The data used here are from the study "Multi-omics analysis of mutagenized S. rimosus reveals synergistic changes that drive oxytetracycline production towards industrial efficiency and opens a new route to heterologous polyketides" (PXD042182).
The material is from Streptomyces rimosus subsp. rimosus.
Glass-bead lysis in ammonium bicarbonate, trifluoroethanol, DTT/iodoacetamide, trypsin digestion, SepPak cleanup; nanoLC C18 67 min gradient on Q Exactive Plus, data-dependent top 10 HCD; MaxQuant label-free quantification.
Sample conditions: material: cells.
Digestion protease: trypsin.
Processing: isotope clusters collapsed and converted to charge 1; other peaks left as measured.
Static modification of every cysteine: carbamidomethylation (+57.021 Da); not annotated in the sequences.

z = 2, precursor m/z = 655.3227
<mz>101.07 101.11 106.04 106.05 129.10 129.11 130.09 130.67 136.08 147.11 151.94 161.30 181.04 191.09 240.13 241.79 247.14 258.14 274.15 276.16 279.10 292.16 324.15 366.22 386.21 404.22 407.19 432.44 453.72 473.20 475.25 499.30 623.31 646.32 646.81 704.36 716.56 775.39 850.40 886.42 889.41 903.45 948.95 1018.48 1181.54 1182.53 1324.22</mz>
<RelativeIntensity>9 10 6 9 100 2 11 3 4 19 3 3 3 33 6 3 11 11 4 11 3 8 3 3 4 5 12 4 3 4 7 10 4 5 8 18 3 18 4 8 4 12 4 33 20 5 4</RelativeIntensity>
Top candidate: KYDQATQAQEK [0.99]
Modified residues: none
Elemental formula: C55H88N16O21
Mass error: -0.1 ppm
Share of listed intensity explained: 72%
Source protein: Trigger factor (tig, A0ABY3ZBJ6)
Organism: Streptomyces rimosus
Peak labels: 147.11 [y1]; 276.16 [y2]; 404.22 [y3]; 475.25 [y4]; 704.36 [y6]; 775.39 [y7]; 903.45 [y8]; 1018.48 [y9]; 1181.54 [y10]; 292.16 [b2]; 407.19 [b3]; 453.72 [b8 2+]; 129.10 [y1-H2O]; 130.09 [y1-NH3]; 258.14 [y2-H2O]; 386.21 [y3-H2O]; 886.42 [y8-NH3]; 274.15 [b2-H2O]; 889.41 [b8-NH3]; 101.11 [a1]; 646.32 [p-H2O 2+]; 646.81 [p-NH3 2+]; 279.10 [int. YD]; 101.07 [Imm-Q]; 136.08 [Imm-Y]